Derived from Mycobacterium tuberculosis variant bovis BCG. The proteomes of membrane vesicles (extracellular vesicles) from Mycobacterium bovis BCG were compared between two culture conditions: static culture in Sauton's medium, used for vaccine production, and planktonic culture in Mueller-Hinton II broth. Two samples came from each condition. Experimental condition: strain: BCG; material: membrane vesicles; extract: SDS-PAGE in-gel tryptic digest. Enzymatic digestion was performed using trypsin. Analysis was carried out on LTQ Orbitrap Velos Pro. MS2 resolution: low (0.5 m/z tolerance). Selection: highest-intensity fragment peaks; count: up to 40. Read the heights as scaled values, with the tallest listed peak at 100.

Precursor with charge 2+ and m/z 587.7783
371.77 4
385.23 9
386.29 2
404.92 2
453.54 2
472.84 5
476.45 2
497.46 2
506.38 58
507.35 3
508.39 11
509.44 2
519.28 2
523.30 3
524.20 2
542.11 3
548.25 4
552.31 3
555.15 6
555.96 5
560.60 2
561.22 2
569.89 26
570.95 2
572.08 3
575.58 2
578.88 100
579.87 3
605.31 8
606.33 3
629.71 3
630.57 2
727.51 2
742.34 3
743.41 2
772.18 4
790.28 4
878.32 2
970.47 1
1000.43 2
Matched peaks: 385.23 [y3], 548.25 [y4], 605.31 [y5], 742.34 [y6], 371.77 [y6²⁺], 472.84 [y8²⁺], 523.30 [y9²⁺], 790.28 [b7], 1000.43 [b9], 552.31 [b5-H2O], 772.18 [b7-H2O], 542.11 [a5], 578.88 [prec-H2O²⁺], 386.29 [y3 13C], 606.33 [y5 13C], 743.41 [y6 13C]
Leading candidate: ETSDHGYPIR (almost certain)
PTMs: none | Chemical formula: C50H75N15O18 | Precursor mass error: +0.5 ppm | Explained intensity: 52% | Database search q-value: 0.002 | Specificity: one end was not made by the enzyme | Order not shown by the fragments: S3-D4, P8-I9